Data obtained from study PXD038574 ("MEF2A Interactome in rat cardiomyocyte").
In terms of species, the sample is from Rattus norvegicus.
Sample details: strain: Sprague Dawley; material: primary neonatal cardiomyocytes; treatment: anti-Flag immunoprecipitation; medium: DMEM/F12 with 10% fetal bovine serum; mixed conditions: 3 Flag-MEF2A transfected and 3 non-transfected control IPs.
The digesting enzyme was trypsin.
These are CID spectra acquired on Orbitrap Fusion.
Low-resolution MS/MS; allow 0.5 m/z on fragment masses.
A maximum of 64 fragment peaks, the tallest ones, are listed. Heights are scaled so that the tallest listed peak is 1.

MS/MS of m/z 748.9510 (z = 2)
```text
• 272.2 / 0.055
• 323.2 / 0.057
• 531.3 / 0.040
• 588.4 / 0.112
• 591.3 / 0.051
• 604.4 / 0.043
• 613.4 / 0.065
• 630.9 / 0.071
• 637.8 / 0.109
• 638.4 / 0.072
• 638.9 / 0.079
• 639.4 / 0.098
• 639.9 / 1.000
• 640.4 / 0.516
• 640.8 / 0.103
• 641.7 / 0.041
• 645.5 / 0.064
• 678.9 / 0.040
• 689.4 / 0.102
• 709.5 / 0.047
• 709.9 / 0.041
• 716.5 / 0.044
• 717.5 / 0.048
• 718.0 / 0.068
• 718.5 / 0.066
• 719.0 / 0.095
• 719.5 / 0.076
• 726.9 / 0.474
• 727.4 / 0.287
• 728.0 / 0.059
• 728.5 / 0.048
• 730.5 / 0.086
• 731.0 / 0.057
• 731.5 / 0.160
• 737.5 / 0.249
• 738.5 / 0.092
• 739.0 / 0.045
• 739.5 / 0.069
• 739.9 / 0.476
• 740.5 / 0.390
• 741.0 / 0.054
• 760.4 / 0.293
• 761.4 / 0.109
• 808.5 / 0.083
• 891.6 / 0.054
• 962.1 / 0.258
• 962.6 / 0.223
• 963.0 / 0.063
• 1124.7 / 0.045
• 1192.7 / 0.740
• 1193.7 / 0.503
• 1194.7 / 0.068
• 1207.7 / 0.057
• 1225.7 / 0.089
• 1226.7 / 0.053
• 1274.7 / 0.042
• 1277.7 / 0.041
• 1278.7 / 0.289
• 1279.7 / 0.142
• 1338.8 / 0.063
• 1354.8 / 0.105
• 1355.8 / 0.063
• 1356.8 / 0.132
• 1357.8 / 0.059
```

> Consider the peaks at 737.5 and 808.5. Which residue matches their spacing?
The observed gap, 71.0, agrees with the residue mass of alanine (A), 71.0.

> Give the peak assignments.
739.9 is parent-H2O^2, 760.4 is y8, 737.5 is b1, 588.4 is y6, 761.4 is y8 iso1, 689.4 is y7, 738.5 is b1 iso1, 1225.7 is b7, 808.5 is b2, 1207.7 is b7-H2O, 272.2 is y2, 891.6 is b3-H2O, 1226.7 is b7 iso1, 709.5 is a1, 1124.7 is b6, 531.3 is y5

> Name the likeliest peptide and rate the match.
* [iTRAQ8plex]-K[iTRAQ8plex]ATGSATPR | almost certain, 99%

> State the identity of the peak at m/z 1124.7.
m/z 1124.7 is b6: the first 6 residues (KATGSA), charge 1+.